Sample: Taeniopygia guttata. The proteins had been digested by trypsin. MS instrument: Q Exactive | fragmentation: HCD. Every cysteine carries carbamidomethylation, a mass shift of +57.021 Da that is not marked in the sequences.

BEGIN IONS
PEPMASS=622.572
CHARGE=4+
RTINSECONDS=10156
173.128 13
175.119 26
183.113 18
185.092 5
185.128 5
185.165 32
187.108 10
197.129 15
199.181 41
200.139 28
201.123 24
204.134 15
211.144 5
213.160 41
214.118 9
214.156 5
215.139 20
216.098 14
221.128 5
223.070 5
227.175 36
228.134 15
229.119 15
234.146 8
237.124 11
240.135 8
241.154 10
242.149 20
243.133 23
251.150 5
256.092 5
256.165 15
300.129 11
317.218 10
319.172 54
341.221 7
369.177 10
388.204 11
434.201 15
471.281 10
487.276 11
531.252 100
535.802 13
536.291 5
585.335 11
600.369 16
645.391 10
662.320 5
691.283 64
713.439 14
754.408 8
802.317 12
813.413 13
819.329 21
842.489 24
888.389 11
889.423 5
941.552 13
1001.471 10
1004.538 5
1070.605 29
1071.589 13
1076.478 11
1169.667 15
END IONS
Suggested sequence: LHHVLLEVEVLEGSLQCPDSGR
Assignment confidence: secure, 99%
Modified residues: only the fixed ones; Chemical formula: C107H175N31O35S; Backbone bonds with an ion: 16 of 21; Measured neutral mass: 2486.259 Da; Order not fixed by the main ion series: L1-H2, L11-E12, G13-L15, S20-G21
Identified fragments: 175.119 is y(1) +R | 319.172 is y(3) +SG | 434.201 is y(4) +D | 531.252 is y(5) +P | 691.283 is y(6) +C | 819.329 is y(7) +Q | 1076.478 is y(10) +GSL | 251.150 is b(2) +LH | 388.204 is b(3) +H | 487.276 is b(4) +V | 600.369 is b(5) +L | 713.439 is b(6) +L | 842.489 is b(7) +E | 941.552 is b(8) +V | 471.281 is b(8)^2+ | 1070.605 is b(9) +E | 535.802 is b(9)^2+ | 1169.667 is b(10) +V | 585.335 is b(10)^2+ | 802.317 is y(7)-17 | 173.128 is SL-28 internal | 183.113 is SL-18 internal | 185.165 is VL-28 internal | 199.181 is LL-28 internal | 201.123 is SL internal | 213.160 is VL internal | 214.156 is LQ-28 internal | 215.139 is LE-28 internal | 227.175 is LL internal | 229.119 is EV internal | 242.149 is LQ internal | 243.133 is LE internal